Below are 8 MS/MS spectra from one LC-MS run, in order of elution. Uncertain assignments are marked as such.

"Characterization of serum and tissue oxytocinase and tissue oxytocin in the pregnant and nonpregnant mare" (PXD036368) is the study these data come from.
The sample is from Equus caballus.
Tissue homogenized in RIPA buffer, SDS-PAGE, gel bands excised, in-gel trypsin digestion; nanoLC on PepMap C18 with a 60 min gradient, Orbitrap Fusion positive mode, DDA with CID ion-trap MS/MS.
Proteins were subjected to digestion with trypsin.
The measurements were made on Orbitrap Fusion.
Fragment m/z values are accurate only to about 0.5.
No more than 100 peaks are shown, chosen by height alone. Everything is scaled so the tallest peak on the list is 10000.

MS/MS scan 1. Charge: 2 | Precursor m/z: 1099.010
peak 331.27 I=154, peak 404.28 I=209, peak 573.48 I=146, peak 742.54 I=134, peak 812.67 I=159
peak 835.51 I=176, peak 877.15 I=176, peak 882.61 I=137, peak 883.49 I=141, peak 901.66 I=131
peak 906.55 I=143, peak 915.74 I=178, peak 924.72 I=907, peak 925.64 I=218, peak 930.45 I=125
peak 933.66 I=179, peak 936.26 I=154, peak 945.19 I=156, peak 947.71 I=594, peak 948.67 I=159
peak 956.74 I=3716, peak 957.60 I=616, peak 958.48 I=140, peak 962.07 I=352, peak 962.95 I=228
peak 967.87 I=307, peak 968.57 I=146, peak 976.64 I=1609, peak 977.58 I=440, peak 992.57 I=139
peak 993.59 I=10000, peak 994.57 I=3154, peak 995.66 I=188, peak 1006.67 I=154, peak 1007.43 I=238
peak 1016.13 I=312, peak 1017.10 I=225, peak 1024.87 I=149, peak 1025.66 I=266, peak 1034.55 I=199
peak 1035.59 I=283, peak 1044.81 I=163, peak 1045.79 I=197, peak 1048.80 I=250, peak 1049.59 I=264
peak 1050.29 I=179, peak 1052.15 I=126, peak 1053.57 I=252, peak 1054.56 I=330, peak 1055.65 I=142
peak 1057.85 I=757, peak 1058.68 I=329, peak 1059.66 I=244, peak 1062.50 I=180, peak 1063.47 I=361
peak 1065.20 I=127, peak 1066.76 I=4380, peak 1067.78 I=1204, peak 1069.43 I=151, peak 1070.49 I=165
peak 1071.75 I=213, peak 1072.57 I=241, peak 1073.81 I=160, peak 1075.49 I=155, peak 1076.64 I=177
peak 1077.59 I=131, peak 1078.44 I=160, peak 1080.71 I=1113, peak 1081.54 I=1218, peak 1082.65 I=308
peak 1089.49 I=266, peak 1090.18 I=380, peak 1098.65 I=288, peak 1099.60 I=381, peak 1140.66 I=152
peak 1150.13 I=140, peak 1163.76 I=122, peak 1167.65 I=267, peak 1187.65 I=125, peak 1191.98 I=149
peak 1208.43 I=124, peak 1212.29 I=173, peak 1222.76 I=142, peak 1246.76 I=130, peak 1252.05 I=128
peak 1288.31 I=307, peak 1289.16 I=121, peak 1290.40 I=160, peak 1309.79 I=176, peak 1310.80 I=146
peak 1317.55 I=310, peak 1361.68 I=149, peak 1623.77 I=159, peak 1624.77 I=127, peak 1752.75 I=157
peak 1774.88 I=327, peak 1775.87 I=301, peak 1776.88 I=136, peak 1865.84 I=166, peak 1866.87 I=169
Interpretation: FHHGTNTSM(ox)GGFAYVEISPK via the M+1 peak (secure, 99%)
Interpreted peaks:
m/z 404.28: b3-H2O
m/z 924.72: b17-H2O 2+ or b17-NH3 2+
m/z 956.74: y18 2+
m/z 976.64: b18 2+
m/z 1016.13: y19-H2O 2+
m/z 1035.59: y9-H2O
m/z 1053.57: y9
m/z 1089.49: parent-H2O 2+
m/z 1167.65: y11
m/z 1774.88: y17
m/z 1775.87: y17 M+1

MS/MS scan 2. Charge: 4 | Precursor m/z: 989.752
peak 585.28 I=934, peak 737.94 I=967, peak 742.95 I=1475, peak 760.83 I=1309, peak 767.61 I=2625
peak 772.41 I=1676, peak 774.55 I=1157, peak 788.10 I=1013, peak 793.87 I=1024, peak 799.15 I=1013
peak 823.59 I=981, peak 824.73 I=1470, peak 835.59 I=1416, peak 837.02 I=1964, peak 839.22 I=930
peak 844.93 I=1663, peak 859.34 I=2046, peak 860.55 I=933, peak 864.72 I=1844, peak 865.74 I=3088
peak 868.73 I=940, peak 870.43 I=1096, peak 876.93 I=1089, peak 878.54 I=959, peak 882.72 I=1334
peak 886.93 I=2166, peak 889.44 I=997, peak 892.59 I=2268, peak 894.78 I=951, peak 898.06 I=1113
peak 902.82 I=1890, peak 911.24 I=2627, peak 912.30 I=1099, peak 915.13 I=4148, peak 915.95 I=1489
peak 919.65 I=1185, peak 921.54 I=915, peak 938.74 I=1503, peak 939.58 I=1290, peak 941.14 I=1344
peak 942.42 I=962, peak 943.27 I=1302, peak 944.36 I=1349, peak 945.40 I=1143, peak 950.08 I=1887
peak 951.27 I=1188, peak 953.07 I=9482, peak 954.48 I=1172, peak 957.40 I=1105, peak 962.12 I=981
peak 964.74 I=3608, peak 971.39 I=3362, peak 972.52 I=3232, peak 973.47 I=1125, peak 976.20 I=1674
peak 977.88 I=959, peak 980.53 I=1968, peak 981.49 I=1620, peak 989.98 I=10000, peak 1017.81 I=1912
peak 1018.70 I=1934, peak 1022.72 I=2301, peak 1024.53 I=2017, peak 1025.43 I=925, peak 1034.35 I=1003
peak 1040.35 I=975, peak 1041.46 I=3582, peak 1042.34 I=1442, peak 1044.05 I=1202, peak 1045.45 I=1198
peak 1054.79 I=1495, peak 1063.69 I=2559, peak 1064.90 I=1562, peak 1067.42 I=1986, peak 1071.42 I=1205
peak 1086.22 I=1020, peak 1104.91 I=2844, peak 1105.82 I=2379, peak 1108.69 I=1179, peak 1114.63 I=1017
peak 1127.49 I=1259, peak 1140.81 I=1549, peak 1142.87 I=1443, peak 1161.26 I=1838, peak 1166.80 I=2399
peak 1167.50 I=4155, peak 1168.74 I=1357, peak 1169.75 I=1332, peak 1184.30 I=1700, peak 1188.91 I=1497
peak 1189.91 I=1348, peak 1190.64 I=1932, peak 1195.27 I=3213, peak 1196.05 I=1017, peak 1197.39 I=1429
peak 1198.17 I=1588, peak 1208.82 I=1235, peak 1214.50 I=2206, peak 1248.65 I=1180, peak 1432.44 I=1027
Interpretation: VSQAAADLKQFC(cam)LQN(deam)AQHDPLLTGVSSSTNPFRPQK via the M+1 peak (uncertain, 45%); else VSQAAADLKQFC(cam)LQNAQHDPLLTGVSSSTNPFRPQK via the M+2 peak (outside chance, 15%); else VSQAAADLKQFC(cam)LQNAQ(deam)HDPLLTGVSSSTNPFRPQK via the M+1 peak (outside chance, 5%); else VSQAAADLKQFC(cam)LQ(deam)NAQHDPLLTGVSSSTNPFRPQK via the M+1 peak (outside chance, 5%)
The 1 Da shift has two readings: isotope or deamidation.
Interpreted peaks, taking the likeliest candidate:
m/z 772.41: y6
m/z 915.13: y17 2+
m/z 1041.46: y19 2+
m/z 1140.81: y21 2+
m/z 1195.27: b33 3+
m/z 1198.17: y22 2+
m/z 1248.65: y11

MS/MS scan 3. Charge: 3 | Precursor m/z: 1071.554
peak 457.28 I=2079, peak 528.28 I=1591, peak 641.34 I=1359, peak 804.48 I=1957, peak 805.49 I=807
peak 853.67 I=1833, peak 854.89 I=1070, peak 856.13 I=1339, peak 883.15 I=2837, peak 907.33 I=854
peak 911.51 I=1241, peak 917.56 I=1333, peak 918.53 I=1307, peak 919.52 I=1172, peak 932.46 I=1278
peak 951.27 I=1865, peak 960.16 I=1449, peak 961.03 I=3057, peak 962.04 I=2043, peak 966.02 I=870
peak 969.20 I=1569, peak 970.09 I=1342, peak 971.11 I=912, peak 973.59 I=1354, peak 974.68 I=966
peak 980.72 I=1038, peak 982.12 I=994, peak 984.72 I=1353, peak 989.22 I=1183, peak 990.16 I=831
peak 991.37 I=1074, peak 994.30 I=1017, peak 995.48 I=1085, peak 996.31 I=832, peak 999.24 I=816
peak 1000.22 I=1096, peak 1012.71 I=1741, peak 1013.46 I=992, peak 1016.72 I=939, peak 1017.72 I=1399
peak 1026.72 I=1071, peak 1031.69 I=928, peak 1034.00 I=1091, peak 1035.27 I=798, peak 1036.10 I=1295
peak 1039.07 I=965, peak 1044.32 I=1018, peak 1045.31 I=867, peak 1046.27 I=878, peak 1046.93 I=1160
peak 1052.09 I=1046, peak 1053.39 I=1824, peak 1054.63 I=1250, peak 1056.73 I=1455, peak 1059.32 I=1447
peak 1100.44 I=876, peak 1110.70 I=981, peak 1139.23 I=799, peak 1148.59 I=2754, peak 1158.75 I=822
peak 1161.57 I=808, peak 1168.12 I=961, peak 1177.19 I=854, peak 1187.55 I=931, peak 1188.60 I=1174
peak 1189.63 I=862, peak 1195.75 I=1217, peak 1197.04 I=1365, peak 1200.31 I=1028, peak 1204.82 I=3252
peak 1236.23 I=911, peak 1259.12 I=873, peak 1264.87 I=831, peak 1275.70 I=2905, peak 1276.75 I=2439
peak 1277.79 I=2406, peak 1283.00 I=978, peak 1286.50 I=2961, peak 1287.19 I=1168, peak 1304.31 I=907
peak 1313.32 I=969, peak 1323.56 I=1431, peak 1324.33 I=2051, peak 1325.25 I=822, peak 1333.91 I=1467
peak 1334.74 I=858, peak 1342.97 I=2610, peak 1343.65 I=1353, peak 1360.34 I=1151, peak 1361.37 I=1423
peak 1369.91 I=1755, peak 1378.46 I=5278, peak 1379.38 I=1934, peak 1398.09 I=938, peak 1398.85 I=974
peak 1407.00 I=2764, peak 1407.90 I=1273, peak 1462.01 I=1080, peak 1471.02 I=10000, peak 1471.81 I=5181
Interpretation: RNEPLASYLGYTVNSATVSGDVLYIAGQPR via the M+1 peak (probable, 85%)
Interpreted peaks:
m/z 457.28: y4
m/z 528.28: y5
m/z 641.34: y6
m/z 804.48: y7
m/z 805.49: y7 M+1
m/z 917.56: y8
m/z 969.20: b18 2+
m/z 1012.71: b19 2+
m/z 1016.72: y9
m/z 1139.23: b22-H2O 2+
m/z 1188.60: y11
m/z 1189.63: y11 M+1
m/z 1204.82: b23 2+
m/z 1275.70: y12
m/z 1276.75: y12 M+1
m/z 1286.50: b24 2+
m/z 1342.97: b25 2+
m/z 1378.46: b26 2+
m/z 1407.00: y27 2+ or b27 2+
m/z 1471.02: b28 2+

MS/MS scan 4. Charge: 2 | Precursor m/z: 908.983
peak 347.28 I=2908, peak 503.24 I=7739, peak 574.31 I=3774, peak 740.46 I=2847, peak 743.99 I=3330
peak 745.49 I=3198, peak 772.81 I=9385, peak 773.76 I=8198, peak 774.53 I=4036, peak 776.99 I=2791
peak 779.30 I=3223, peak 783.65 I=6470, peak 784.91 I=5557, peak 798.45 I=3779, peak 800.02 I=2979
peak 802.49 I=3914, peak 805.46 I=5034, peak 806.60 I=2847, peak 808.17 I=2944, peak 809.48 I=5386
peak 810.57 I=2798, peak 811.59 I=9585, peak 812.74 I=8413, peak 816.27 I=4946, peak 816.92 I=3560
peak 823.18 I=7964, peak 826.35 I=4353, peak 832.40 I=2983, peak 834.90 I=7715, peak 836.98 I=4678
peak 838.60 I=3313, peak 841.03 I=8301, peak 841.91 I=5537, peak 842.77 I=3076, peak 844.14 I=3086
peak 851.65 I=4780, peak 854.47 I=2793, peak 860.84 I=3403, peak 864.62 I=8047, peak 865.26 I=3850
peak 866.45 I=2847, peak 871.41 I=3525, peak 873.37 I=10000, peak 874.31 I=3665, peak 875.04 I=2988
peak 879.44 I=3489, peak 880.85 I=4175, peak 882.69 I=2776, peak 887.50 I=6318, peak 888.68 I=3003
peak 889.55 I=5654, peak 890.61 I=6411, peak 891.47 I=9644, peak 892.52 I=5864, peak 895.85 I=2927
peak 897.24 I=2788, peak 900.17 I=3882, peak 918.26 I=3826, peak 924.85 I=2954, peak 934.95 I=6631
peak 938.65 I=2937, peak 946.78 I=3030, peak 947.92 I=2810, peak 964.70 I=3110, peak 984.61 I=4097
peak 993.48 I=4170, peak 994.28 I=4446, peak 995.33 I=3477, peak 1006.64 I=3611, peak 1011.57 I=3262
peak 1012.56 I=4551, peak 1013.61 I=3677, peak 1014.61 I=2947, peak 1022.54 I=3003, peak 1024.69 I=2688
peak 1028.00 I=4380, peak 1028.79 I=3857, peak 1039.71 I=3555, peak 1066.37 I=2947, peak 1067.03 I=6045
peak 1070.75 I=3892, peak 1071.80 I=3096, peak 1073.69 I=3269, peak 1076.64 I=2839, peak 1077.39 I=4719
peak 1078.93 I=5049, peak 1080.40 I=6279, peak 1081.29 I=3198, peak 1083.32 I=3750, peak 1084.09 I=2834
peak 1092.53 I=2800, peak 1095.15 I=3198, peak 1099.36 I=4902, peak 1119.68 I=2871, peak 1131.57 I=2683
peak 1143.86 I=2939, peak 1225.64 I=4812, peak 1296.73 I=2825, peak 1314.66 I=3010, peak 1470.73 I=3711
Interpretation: none found

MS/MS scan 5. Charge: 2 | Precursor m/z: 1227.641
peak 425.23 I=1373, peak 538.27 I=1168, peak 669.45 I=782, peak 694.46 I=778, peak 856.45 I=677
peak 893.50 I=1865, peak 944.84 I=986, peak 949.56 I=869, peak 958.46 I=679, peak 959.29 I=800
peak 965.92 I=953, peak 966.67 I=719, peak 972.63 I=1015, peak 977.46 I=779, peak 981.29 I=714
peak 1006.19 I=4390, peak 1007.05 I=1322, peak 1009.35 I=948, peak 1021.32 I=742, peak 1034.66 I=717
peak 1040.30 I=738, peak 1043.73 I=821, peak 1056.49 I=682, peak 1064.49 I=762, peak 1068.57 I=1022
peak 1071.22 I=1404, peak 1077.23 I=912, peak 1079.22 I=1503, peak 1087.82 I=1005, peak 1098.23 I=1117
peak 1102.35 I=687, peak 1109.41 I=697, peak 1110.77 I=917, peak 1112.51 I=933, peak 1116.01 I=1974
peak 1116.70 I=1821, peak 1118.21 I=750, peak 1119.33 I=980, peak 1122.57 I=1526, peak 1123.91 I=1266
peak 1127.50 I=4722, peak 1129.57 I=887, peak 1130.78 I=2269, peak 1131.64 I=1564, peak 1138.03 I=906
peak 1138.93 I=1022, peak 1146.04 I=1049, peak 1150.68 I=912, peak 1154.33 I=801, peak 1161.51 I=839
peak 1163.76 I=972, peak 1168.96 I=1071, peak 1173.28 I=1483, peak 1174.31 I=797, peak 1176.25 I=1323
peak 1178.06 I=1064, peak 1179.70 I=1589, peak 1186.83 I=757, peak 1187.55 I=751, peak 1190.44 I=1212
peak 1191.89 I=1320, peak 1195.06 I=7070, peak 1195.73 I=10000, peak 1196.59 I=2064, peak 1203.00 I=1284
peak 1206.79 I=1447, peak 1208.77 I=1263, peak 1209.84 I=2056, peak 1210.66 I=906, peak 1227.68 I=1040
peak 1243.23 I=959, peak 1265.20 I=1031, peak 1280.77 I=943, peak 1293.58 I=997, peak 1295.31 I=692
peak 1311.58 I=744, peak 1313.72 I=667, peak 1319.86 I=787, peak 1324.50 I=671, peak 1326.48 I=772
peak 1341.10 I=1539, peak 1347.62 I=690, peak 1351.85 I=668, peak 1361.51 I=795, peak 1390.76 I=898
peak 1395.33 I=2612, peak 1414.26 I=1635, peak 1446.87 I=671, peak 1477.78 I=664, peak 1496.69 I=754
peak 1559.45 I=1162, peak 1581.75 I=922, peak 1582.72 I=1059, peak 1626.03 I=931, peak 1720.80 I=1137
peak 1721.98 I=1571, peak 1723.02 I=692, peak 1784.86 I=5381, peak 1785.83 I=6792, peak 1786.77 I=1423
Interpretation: SLLELIPELTEKEEAYTSIM(ox)K via the M+1 peak (uncertain, 55%)
Interpreted peaks:
m/z 425.23: b4-H2O
m/z 538.27: b5-H2O
m/z 669.45: b6
m/z 949.56: y16 2+
m/z 958.46: y8
m/z 1006.19: y17 2+
m/z 1118.21: y19-H2O 2+
m/z 1127.50: y19 2+
m/z 1154.33: b20 2+
m/z 1326.48: y11-H2O
m/z 1477.78: b13-H2O
m/z 1784.86: y15
m/z 1785.83: y15 M+1

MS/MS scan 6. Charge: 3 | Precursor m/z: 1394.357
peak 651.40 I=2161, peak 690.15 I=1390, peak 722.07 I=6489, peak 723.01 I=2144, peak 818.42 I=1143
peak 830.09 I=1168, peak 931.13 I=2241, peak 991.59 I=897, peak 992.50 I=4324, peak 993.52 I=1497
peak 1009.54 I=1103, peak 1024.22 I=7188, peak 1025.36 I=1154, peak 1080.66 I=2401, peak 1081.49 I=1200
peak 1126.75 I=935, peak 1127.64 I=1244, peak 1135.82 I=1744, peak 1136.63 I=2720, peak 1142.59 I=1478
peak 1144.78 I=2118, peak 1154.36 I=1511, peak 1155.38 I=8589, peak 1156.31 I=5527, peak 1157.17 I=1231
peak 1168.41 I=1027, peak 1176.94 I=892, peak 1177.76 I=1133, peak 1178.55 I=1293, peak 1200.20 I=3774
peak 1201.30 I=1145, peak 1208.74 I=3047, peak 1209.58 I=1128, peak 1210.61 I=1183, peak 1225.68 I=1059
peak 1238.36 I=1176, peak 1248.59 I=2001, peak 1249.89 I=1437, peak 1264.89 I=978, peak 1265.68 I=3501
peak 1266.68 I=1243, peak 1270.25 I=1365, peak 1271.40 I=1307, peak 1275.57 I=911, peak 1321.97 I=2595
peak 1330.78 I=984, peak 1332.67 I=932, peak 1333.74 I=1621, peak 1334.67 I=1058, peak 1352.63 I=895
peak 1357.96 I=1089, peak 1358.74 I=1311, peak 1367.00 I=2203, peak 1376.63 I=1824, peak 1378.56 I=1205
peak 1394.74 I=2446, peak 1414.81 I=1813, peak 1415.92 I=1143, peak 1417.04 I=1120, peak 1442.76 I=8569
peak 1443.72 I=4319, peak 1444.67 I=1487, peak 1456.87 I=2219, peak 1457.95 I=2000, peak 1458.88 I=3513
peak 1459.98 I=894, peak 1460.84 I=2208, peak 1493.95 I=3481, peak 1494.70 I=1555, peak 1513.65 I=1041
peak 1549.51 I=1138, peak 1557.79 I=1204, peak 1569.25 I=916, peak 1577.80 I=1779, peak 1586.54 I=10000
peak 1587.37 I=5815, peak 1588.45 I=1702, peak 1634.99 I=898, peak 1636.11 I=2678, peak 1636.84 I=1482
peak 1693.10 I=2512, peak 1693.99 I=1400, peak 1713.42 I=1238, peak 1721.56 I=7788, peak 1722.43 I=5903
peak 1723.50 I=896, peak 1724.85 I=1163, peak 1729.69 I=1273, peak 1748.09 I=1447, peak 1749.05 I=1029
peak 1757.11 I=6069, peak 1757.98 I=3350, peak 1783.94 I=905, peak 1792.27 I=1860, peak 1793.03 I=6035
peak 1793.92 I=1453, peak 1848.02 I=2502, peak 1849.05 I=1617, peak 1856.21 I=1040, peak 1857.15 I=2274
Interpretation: QNLLQAAGNVGQASGELLQQIGESDTDPHFQDVLM(ox)QLAK via the M+1 peak (uncertain, 45%); else QNLLQAAGNVGQ(deam)ASGELLQQIGESDTDPHFQDVLM(ox)QLAK (outside chance, 10%); else QNLLQAAGN(deam)VGQASGELLQQIGESDTDPHFQDVLM(ox)QLAK (outside chance, 10%); else QN(deam)LLQAAGNVGQASGELLQQIGESDTDPHFQDVLM(ox)QLAK (outside chance, 10%)
Interpreted peaks, taking the likeliest candidate:
m/z 651.40: b6-NH3
m/z 722.07: y12 2+
m/z 818.42: y7
m/z 830.09: y14 2+
m/z 931.13: y16 2+
m/z 991.59: b10-H2O
m/z 992.50: b10-NH3
m/z 993.52: b10-NH3 M+1
m/z 1009.54: b10
m/z 1024.22: y18 2+
m/z 1080.66: y19 2+
m/z 1144.78: y20 2+
m/z 1208.74: y10 or y21 2+
m/z 1265.68: b13
m/z 1266.68: b13 M+1
m/z 1321.97: y23 2+
m/z 1352.63: b14
m/z 1414.81: y25 2+
m/z 1442.76: y12
m/z 1443.72: y12 M+1
m/z 1493.95: y27 2+
m/z 1557.79: y13 or y28 2+
m/z 1586.54: y29 2+
m/z 1636.11: y30 2+
m/z 1693.10: y31 2+
m/z 1721.56: y32 2+
m/z 1757.11: y33 2+

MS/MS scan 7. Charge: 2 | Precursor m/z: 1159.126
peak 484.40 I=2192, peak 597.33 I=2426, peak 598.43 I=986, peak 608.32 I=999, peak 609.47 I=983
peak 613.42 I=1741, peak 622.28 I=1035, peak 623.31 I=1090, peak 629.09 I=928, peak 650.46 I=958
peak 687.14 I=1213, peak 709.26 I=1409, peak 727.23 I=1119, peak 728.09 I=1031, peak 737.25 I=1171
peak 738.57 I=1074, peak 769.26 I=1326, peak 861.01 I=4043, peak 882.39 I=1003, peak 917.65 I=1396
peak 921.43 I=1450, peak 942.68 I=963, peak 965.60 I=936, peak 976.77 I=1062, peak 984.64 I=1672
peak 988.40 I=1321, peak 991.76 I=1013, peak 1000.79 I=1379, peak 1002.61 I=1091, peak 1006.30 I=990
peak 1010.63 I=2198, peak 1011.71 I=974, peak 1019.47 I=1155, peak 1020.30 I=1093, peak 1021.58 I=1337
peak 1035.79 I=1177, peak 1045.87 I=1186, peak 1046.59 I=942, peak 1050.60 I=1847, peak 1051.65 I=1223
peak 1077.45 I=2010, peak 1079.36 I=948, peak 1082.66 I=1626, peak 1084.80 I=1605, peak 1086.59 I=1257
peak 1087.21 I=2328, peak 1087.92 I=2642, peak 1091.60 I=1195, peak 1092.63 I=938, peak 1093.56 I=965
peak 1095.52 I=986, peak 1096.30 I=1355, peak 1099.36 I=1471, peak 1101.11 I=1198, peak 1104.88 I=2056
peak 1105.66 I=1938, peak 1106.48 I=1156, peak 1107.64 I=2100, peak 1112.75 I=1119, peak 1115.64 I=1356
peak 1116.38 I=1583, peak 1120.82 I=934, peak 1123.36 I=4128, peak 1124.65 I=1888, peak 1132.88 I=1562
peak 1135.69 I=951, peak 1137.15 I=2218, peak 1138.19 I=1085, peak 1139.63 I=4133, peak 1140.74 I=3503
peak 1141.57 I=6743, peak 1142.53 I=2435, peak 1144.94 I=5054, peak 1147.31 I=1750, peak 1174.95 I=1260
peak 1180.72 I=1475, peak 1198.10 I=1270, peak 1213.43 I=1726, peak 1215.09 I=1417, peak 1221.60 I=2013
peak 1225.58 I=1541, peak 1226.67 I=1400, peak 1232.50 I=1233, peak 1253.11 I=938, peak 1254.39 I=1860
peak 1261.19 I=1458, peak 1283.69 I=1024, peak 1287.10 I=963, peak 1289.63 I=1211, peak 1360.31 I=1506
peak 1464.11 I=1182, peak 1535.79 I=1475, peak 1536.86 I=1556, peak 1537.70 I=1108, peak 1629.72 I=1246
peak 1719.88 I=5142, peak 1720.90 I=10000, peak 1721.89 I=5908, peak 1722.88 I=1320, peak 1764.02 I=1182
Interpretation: LLAWLPSPALYGLAIDSSC(cam)IR via the M+1 peak (uncertain, 45%)
Interpreted peaks:
m/z 484.40: b4
m/z 597.33: b5
m/z 598.43: b5 M+1
m/z 622.28: y5
m/z 737.25: y6
m/z 921.43: y8
m/z 1091.60: y10
m/z 1092.63: y10 M+1
m/z 1225.58: b11
m/z 1226.67: b11 M+1
m/z 1535.79: y14
m/z 1536.86: y14 M+1
m/z 1719.88: y16
m/z 1764.02: b17-H2O

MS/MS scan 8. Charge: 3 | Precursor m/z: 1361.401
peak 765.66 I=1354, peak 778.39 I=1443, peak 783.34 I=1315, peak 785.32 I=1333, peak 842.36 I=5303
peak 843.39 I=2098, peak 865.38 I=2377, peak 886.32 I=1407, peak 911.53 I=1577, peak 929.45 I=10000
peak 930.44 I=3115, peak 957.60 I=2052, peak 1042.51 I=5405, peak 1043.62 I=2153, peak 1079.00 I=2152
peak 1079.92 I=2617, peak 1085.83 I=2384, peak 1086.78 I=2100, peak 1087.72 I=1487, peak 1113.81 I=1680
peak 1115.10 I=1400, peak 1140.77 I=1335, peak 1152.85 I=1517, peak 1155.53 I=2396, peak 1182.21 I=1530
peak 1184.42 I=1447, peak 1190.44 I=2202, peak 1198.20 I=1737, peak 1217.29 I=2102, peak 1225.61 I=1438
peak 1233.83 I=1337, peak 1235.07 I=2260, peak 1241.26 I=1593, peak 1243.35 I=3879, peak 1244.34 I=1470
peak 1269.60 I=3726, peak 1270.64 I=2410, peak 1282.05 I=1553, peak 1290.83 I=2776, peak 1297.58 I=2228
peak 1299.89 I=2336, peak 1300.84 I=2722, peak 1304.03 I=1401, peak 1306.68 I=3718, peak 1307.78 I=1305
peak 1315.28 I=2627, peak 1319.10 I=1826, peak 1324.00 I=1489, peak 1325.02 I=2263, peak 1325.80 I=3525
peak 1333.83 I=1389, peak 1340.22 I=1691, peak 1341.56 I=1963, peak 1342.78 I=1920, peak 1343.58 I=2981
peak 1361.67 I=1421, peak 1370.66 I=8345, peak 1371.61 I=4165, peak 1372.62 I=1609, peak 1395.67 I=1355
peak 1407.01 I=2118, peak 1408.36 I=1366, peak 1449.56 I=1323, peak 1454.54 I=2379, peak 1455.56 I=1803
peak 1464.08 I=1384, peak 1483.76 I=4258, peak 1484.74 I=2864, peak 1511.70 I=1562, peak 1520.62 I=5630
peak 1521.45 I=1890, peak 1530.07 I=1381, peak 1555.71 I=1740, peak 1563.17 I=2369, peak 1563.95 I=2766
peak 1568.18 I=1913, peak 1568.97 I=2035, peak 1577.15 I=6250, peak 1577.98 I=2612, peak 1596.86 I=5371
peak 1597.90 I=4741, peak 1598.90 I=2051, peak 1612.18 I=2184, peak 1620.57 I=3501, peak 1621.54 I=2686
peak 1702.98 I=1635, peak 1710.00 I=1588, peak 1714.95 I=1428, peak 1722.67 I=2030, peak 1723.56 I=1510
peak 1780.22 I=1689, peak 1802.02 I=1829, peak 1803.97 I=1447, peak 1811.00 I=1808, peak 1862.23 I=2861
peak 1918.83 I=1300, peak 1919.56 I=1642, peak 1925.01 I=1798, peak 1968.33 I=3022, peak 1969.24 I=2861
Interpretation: IVYKPVSVAGPTLETFVGANINTILITNLLSGM(ox)DYNVK via the M+1 peak (favoured, 80%); else IVYKPVSVAGPTLETFVGAN(deam)INTILITNLLSGM(ox)DYNVK (outside chance, 5%)
The 1 Da shift has two readings: isotope or deamidation.
Interpreted peaks, taking the likeliest candidate:
m/z 785.32: y6
m/z 842.36: y7
m/z 843.39: y7 M+1
m/z 929.45: y8
m/z 930.44: y8 M+1
m/z 957.60: b9
m/z 1042.51: y9
m/z 1043.62: y9 M+1
m/z 1140.77: y21 2+
m/z 1155.53: y10
m/z 1190.44: y22 2+
m/z 1243.35: b24 2+
m/z 1269.60: y11
m/z 1270.64: y11 M+1
m/z 1299.89: b25 2+
m/z 1325.80: b13
m/z 1370.66: y12
m/z 1371.61: y12 M+1
m/z 1407.01: b27 2+
m/z 1464.08: b28 2+
m/z 1483.76: y13
m/z 1484.74: y13 M+1
m/z 1520.62: b29 2+
m/z 1577.15: b30 2+
m/z 1596.86: y14
m/z 1597.90: y14 M+1
m/z 1620.57: b31 2+
m/z 1702.98: b16
m/z 1710.00: y15
m/z 1722.67: b33 2+
m/z 1780.22: b34 2+
m/z 1802.02: b17
m/z 1811.00: y16
m/z 1925.01: y17
m/z 1968.33: b37 2+